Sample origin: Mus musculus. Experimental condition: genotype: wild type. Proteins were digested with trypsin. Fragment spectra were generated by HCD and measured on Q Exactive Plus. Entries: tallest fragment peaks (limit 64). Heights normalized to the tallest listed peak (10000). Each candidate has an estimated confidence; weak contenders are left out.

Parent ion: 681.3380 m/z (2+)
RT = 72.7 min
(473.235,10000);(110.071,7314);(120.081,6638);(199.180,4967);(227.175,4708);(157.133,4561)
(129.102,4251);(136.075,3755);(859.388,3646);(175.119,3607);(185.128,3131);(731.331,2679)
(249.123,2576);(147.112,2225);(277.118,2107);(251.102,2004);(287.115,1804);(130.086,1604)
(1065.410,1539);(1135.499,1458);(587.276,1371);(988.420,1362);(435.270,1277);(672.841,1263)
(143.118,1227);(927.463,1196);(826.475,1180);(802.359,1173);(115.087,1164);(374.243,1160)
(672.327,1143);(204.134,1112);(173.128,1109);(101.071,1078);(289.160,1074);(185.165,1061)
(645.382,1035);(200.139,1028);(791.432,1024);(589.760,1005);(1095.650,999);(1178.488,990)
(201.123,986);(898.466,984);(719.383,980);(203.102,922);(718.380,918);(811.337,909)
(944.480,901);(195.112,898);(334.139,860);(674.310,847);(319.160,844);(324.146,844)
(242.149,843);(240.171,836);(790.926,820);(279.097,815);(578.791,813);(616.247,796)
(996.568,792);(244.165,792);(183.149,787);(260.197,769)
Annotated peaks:
- 147.112: y1 +K
- 319.160: y2 +D[Carbamidomethyl]
- 473.235: y4 +PG
- 587.276: y5 +N
- 674.310: y6 +S
- 731.331: y7 +G
- 802.359: y8 +A
- 859.388: y9 +G
- 988.420: y10 +E
- 1135.499: y11 +F
- 227.175: b2 +LL
- 374.243: b3 +F
- 129.102: y1-H2O
- 130.086: y1-NH3
- 199.180: a2
- 672.327: p-H2O^2+
- 334.139: FEG internal
- 120.081: immonium F
Suggested sequence: LLFEGAGSNPGD[Carbamidomethyl]K 0.75
Neutral mass: 1360.661 Da